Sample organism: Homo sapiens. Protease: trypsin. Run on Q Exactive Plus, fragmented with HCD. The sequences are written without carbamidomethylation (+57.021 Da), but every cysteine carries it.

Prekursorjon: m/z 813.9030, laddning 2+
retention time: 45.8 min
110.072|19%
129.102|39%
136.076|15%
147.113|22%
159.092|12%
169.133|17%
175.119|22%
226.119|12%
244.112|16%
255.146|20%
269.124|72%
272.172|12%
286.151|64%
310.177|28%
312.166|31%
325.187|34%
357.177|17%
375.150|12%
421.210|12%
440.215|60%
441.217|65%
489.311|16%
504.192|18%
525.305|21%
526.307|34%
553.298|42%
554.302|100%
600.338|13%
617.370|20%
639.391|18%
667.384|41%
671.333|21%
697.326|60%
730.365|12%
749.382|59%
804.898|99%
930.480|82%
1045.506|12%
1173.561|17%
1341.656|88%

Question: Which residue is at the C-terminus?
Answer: R, arginine.

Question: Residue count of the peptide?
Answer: Peptide length = 16 residues.

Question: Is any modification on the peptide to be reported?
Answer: None to report.

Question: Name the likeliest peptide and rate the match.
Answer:
1) ERPAGADSLSWGAGPR (confidence 99%)

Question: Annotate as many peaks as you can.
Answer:
W immonium: 159.092
y1: 175.119
internal PAG: 226.119
y2-NH3: 255.146
b2-NH3: 269.124
y2: 272.172
b2: 286.151
y3-NH3: 312.166
b9-H2O²⁺: 440.215
y14²⁺: 671.333
b7: 697.326
y7: 730.365
y15²⁺: 749.382
precursor-H2O²⁺: 804.898
y9: 930.480
y10: 1045.506
y12: 1173.561
y14: 1341.656

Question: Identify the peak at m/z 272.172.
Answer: The ion y2 gives the peak at m/z 272.172; it corresponds to the last 2 residues (PR), charge 1+.

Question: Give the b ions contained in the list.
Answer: b2 and b7.